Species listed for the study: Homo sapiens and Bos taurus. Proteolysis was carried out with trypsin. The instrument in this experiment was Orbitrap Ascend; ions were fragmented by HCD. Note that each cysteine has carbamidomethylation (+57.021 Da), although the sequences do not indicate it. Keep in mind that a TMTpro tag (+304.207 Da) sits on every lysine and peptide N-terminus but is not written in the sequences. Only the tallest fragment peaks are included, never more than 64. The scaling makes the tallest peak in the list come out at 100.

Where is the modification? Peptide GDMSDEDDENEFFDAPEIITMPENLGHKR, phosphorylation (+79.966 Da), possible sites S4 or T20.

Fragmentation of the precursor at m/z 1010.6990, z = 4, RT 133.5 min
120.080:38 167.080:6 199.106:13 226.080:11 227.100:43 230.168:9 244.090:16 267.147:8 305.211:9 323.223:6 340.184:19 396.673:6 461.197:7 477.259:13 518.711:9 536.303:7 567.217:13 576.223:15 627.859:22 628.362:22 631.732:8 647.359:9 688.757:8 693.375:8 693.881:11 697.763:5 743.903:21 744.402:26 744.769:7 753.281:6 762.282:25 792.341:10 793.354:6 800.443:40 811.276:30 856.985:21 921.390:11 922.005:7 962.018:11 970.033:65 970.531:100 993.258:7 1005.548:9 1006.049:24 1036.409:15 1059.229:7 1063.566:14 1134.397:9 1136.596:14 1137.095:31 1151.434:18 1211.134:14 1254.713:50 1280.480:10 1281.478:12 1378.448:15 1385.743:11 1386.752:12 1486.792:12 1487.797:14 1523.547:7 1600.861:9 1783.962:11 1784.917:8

S4 bears the modification, and the peptide is GDMS(ph)DEDDENEFFDAPEIITMPENLGHKR. S4, not T20, is consistent with y10^2 at 743.903, y11^2 at 800.443 and y14^2 at 970.033.

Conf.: 99%
Peak annotations:
y8	1254.713
y8^2	627.859
y9	1385.743
y9^2	693.375
y10	1486.792
y10^2	743.903
y11^2	800.443
y12^2	856.985
y14^2	970.033
y15^2	1005.548
y17^2	1136.596
b2	477.259
b7	1134.397
b9	1378.448
b5-H3PO4	792.341
b6-H3PO4	921.390
b7-H3PO4	1036.409
b8-H3PO4	1151.434
b9-H3PO4	1280.480
b11-H3PO4	1523.547
int PEI	340.184
immonium F	120.080
whole tag	305.211
y8^2 13C	628.362
y9^2 13C	693.881
y10^2 13C	744.402
y14^2 13C	970.531
y17^2 13C	1137.095
b9-H3PO4 13C	1281.478
y9 13C	1386.752
y10 13C	1487.797